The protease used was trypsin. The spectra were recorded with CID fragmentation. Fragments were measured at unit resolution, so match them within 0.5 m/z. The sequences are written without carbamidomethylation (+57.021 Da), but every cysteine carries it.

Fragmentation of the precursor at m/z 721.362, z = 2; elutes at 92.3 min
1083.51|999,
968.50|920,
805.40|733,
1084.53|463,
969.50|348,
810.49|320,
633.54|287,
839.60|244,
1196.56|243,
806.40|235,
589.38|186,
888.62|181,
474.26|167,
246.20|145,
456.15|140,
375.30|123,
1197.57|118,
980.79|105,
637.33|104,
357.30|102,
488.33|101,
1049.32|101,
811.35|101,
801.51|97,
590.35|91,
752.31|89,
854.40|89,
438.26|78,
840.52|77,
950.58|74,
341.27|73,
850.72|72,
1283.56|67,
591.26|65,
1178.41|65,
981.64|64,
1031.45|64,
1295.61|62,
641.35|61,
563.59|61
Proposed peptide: TGSLDYDTTIEVK (high, 90%)
Molecular formula: C62H100N14O25; Theoretical neutral mass: 1440.6984 Da; Intensity explained: 75%; Backbone bonds with an ion: 9 of 12; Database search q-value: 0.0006; Taxon: Bdellovibrio bacteriovorus; Residues whose order the peaks leave open: T1-G2, S3-L4, E11-V12
Fragment ions: 1083.51 y9, 968.50 y8, 805.40 y7, 1084.53 y9 M+1, 969.50 y8 M+1, 633.54 y11-H2O++, 1196.56 b11 or y10, 806.40 y7 M+1, 589.38 y5, 474.26 b5, 246.20 y2 or b3, 456.15 b5-H2O, 375.30 y3, 637.33 b6, 357.30 y3-H2O, 488.33 y4, 590.35 y5 M+1, 752.31 b7, 950.58 y8-H2O, 341.27 b4-H2O, 1283.56 y11, 1178.41 b11-H2O, 1295.61 b12